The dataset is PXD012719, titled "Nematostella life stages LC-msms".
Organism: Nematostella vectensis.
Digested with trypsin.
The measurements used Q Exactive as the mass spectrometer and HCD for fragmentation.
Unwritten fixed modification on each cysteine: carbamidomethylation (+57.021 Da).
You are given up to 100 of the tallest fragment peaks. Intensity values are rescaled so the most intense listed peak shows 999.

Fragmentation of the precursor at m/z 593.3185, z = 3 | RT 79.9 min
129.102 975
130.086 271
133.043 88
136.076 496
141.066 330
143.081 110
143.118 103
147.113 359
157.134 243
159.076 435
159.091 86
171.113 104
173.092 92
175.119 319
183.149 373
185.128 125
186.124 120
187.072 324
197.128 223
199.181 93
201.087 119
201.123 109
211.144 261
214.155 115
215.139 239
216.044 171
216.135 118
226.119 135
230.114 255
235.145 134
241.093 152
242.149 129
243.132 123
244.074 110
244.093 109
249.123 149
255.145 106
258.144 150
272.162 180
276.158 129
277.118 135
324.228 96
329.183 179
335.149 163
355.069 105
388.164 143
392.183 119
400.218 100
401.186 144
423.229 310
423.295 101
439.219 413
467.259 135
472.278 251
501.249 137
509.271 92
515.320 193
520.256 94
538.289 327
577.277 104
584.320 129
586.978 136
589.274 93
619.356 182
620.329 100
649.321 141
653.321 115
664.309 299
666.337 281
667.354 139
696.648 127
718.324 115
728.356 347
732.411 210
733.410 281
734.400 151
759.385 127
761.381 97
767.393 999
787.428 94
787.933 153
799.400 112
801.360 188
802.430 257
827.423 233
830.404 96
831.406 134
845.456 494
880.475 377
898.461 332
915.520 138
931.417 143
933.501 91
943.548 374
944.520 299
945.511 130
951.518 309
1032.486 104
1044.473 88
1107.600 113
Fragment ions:
147.113,y1
276.158,y2
439.219,y3
538.289,y4
666.337,y5
767.393,y6
880.475,y7
951.518,y8
1107.600,y10
732.411,y13^2
187.072,b2
728.356,b7
827.423,b8
898.461,b9
129.102,y1-H2O
130.086,y1-NH3
258.144,y2-H2O
649.321,y5-NH3
933.501,y8-H2O
467.259,y8-H2O^2
787.428,y14-H2O^2
787.933,y14-NH3^2
653.321,b6-H2O
159.076,a2
329.183,internal TQV
392.183,internal VYE
136.076,immonium Y
Likeliest peptide: GEQDKLGVALTQVYEK - 99%
Precursor mass error: +4.4 ppm | Cleavages seen: 12 of 15 | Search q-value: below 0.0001 | Protein: K Homology domain-containing protein (NEMVEDRAFT_v1g211503, A7SFJ6) | Location: 324-339 | Neutral mass: 1776.934 Da